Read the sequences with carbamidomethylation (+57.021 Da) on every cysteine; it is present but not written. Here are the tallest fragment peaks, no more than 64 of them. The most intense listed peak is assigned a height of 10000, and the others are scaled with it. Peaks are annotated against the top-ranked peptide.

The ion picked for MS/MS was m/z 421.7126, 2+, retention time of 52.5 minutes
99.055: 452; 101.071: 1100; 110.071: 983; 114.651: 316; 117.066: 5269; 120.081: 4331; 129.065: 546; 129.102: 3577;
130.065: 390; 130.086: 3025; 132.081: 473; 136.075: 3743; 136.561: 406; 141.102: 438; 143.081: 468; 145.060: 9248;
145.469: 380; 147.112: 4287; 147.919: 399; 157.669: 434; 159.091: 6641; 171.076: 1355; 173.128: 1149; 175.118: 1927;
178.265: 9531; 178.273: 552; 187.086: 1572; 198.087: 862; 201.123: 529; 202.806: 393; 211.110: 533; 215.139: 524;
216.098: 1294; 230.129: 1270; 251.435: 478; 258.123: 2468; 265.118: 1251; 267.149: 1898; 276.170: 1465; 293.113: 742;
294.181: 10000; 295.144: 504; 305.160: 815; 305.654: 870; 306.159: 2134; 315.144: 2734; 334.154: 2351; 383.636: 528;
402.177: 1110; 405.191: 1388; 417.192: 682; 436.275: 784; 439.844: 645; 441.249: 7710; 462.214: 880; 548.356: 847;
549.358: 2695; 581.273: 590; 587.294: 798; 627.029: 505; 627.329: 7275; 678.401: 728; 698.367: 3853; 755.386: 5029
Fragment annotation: {"y1": 147.11, "y2": 294.18, "y3": 441.25, "y4": 627.33, "y5": 698.37, "y6": 755.39, "b2": 145.06, "b3": 216.10, "b4": 402.18, "y1-18": 129.10, "y1-17": 130.09, "y2-18": 276.17, "y4-17^2": 305.65, "b3-18": 198.09, "a2": 117.07, "int GA-28": 101.07, "int GA": 129.07, "int AW-28": 230.13, "int AW": 258.12, "int FF-28": 267.15, "int FF": 295.14, "int WF-28": 306.16, "int GAW": 315.14, "int WF": 334.15, "int AWF": 405.19, "int GAWF": 462.21, "imm F": 120.08, "imm W": 159.09}
Proposed sequence: SGAWFFK, confident
Modified residues: none; Chemical formula: C43H55N9O9; Calculated monoisotopic mass: 841.4123 Da; Error: -1.9 ppm; Intensity explained: 70%; Backbone bonds with an ion: 6 of 6; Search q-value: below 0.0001; Protein: Rabphilin-3A (RPH3A, A0A096MUB6); Protein positions: 153-159

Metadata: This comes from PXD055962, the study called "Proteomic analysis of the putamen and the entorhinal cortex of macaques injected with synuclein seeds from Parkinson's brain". Baboons were injected in the striatum with small or large alpha-synuclein proteopathic seeds purified from Parkinson's disease brains to study prion-like spreading in primates. Proteomics of the putamen (local) and entorhinal cortex (distant) was performed to assess temporal and spatial responses to seed injection. Protease: trypsin. Note that the data were acquired on Orbitrap Fusion Lumos with HCD fragmentation.